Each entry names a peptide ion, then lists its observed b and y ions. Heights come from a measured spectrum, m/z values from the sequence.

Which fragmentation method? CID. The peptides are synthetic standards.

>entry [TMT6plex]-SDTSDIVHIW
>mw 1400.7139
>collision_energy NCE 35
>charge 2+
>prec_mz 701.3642
# Peak m/z,I,assignment
318.181,20,y2
432.229,20,b2
455.240,50,y3
533.277,20,b3
543.267,999,y9++
554.309,10,y4
599.319,480,b9++
667.393,40,y5
735.336,100,b5
848.420,80,b6
947.488,370,b7
970.499,10,y8
1084.547,40,b8
1085.526,20,y9

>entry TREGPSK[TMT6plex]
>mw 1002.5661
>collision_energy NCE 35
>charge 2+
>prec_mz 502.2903
# Peak m/z,I,assignment
222.614,61,b4++
258.156,204,b2
309.195,20,y4++
373.716,20,y5++
376.276,306,y1
387.199,224,b3
444.220,530,b4
451.766,184,y6++
463.308,245,y2
541.273,20,b5
560.361,469,y3
617.382,999,y4
628.305,61,b6
746.425,693,y5

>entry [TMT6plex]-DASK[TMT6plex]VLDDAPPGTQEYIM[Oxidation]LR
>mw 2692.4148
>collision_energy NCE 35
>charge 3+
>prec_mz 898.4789
# Peak m/z,I,assignment
345.197,45,b1
416.234,23,b2
430.766,45,b4++
480.300,68,b5++
536.842,91,b6++
594.355,409,b7++
612.308,23,y10++
651.869,999,b8++
660.834,409,y11++
687.387,636,b9++
711.386,45,y5
735.914,204,b10++
812.951,23,b12++
840.428,23,y6
863.475,45,b13++
959.593,23,b5
992.025,91,b15++
1073.557,68,b16++
1126.556,23,y9
1175.120,45,y19++
1187.704,23,b7
1223.609,114,y10
1302.731,91,b8
1320.662,159,y11
1373.768,227,b9
1391.699,204,y12
1506.726,68,y13

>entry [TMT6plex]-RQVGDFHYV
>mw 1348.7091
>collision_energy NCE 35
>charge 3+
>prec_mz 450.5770
# Peak m/z,I,assignment
281.150,150,y2
386.271,10,b1
393.227,300,b5++
418.208,769,y3
466.761,130,b6++
535.291,999,b7++
565.277,50,y4
616.822,80,b8++
785.447,10,b5
932.515,20,b6

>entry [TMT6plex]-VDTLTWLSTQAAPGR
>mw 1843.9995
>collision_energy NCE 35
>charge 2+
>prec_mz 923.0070
# Peak m/z,I,assignment
329.239,260,b1
400.230,80,y4
444.266,839,b2
471.267,90,y5
545.313,320,b3
599.326,70,y6
658.397,350,b4
700.374,160,y7
701.378,40,y13++
758.891,30,y14++
759.445,360,b5
787.406,559,y8
900.490,440,y9
945.524,310,b6
1058.608,470,b7
1086.569,579,y10
1145.640,150,b8
1187.617,769,y11
1246.688,30,b9
1300.701,300,y12
1374.747,90,b10
1401.749,999,y13
1445.784,220,b11
1516.821,799,b12
1670.895,50,b14

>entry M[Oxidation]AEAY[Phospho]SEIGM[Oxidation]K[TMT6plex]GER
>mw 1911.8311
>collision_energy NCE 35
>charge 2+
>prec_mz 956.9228
# Peak m/z,I,assignment
304.162,30,y2
348.122,40,b3
361.183,210,y3
419.159,50,b4
518.295,40,y7++
582.816,60,y8++
626.332,140,y9++
662.189,100,b5
718.441,330,y4
747.847,180,y10++
749.221,70,b6
776.835,90,b11++
783.365,999,y11++
847.887,470,y12++
865.476,759,y5
869.867,130,b13++
878.264,529,b7
883.405,180,y13++
922.498,759,y6
991.348,250,b8
1035.582,320,y7
1048.369,70,b9
1164.624,100,y8
1195.405,70,b10
1251.656,180,y9
1494.686,40,y10
1552.663,70,b11
1565.723,20,y11
1609.684,30,b12
1694.766,70,y12
1738.727,130,b13

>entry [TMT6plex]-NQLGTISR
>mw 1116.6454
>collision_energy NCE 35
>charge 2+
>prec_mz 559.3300
# Peak m/z,I,assignment
175.119,260,y1
262.151,80,y2
344.213,420,b1
375.235,80,y3
472.272,869,b2
476.283,80,y4
533.304,470,y5
585.356,569,b3
642.377,370,b4
646.388,440,y6
743.425,999,b5
774.447,410,y7
856.509,639,b6
943.541,669,b7

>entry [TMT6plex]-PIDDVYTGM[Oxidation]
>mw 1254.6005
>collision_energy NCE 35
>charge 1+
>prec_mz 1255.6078
# Peak m/z,I,assignment
440.307,80,b2
555.334,579,b3
670.361,999,b4
769.429,679,b5
932.493,819,b6
1033.540,529,b7
1090.562,460,b8

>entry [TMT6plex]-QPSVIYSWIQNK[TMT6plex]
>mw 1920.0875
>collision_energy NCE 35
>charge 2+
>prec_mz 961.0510
# Peak m/z,I,assignment
358.229,370,b1
376.276,90,y1
455.282,10,b2
490.319,130,y2
542.314,80,b3
618.377,220,y3
641.382,190,b4
731.461,180,y4
754.466,230,b5
782.440,40,y11++
917.541,330,y5
1004.561,350,b7
1167.636,350,y7
1190.641,60,b8
1280.720,270,y8
1303.725,120,b9
1379.788,50,y9
1431.783,80,b10
1466.820,30,y10
1545.826,80,b11
1563.873,999,y11

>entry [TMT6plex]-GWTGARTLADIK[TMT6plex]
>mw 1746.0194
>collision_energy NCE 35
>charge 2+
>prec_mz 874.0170
# Peak m/z,I,assignment
376.276,230,y1
445.281,20,y6++
473.271,370,b2
489.360,849,y2
523.332,30,y7++
572.327,70,b9++
574.319,20,b3
587.361,50,y9++
604.387,50,y3
629.841,420,b10++
631.340,30,b4
637.885,100,y10++
675.424,50,y4
686.383,60,b11++
702.377,90,b5
730.925,30,y11++
788.508,90,y5
858.478,60,b6
889.556,30,y6
959.526,40,b7
1045.657,30,y7
1072.610,30,b8
1116.694,20,y8
1143.647,50,b9
1173.715,20,y9
1258.674,999,b10
1274.763,220,y10
1371.758,130,b11

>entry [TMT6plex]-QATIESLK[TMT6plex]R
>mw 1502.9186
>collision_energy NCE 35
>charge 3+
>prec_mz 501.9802
# Peak m/z,I,assignment
175.119,80,y1
358.229,140,b1
366.750,999,y4++
429.266,50,b2
431.271,30,y5++
487.813,260,y6++
530.314,140,b3
538.337,60,y7++
573.856,230,y8++
643.398,140,b4
645.461,20,y3
665.411,460,b8++
732.493,20,y4
772.440,330,b5
859.472,30,b6
861.536,20,y5
972.556,10,b7
974.620,10,y6

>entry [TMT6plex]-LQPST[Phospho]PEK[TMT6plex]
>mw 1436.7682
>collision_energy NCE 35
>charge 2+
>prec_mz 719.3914
# Peak m/z,I,assignment
343.254,90,b1
376.276,120,y1
471.313,330,b2
505.318,10,y2
568.366,10,b3
602.371,999,y3
655.398,280,b4
836.412,10,b5
870.417,30,y5
967.470,120,y6
1062.507,40,b7